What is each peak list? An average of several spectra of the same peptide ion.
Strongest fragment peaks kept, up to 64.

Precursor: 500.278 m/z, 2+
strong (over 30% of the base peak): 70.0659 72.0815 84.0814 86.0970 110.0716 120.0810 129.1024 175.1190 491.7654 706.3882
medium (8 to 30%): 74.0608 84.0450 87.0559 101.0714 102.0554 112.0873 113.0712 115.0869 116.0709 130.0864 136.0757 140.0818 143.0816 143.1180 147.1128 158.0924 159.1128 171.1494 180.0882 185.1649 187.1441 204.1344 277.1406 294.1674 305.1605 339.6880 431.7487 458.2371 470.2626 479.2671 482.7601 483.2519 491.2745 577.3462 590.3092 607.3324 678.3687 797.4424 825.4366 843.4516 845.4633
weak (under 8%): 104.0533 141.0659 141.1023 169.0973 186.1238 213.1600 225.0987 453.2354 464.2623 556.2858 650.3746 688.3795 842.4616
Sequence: HREIAAFR [high, 99%]
Modified residues: none
Molecular formula: C44H70N16O11
Calculated mass: 998.5410 Da
Backbone bonds with an ion: 7 of 7
Taxon: Escherichia coli
Order not shown by the fragments: none
Explained peaks: 175.1190 is y1; 464.2623 is y4; 577.3462 is y5; 706.3882 is y6; 431.7487 is y7²⁺; 294.1674 is b2; 607.3324 is b5; 678.3687 is b6; 339.6880 is b6²⁺; 825.4366 is b7; 158.0924 is y1-NH3; 305.1605 is y2-NH3; 688.3795 is y6-H2O; 845.4633 is y7-NH3; 277.1406 is b2-NH3; 590.3092 is b5-NH3; 650.3746 is a6; 797.4424 is a7; 491.2745 is precursor-H2O²⁺; 491.7654 is precursor-NH3²⁺; 115.0869 is internal AA-CO; 143.0816 is internal AA; 84.0450 is imm(E-H2O); 86.0970 is imm(L/I); 102.0554 is imm(E); 110.0716 is imm(H); 112.0873 is imm(R-NH3); 120.0810 is imm(F)

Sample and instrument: This sample is of Escherichia coli origin. The experiment used HCD for fragmentation.